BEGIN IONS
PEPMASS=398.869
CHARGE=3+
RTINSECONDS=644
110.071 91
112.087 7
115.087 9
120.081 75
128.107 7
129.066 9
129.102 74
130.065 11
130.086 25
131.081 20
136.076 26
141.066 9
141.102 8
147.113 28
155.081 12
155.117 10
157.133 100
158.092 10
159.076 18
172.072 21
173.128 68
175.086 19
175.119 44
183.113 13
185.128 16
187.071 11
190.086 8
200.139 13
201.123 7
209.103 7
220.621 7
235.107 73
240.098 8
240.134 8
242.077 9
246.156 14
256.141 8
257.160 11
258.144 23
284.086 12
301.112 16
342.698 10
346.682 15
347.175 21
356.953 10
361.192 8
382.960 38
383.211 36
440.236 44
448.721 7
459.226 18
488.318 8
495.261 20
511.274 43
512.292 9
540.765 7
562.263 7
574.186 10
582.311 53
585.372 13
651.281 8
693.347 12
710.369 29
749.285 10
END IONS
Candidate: ALNGEQAAGHAR (99%)
Chemical formula: C48H79N19O17
Bonds covered: 9 of 11
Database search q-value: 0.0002
Precursor neutral mass: 1193.585 Da
Stretches of unproven order: A1-L2, G4-E5
Peak assignments:
m/z 110.071: Imm-H
m/z 112.087: Imm-R-NH3
m/z 157.133: a2
m/z 158.092: y1-NH3
m/z 175.119: y1
m/z 185.128: b2
m/z 220.621: y4^2
m/z 246.156: y2
m/z 256.141: y5^2
m/z 301.112: internal-NGE
m/z 347.175: y7-NH3^2
m/z 383.211: y3
m/z 440.236: y4
m/z 448.721: y9^2
m/z 511.274: y5
m/z 582.311: y6
m/z 693.347: y7-NH3
m/z 710.369: y7

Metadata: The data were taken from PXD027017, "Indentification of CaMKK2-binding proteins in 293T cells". The sample was obtained from Homo sapiens. Recorded for this sample: strain: HEK293T; material: cells; genotype: overexpression of Flag-CaMKK2; treatment: pull-down with bait Flag-CaMKK2; extract: anti-Flag immunoprecipitate. The protein sample was treated with trypsin for digestion. Data were collected with HCD fragmentation on Q Exactive.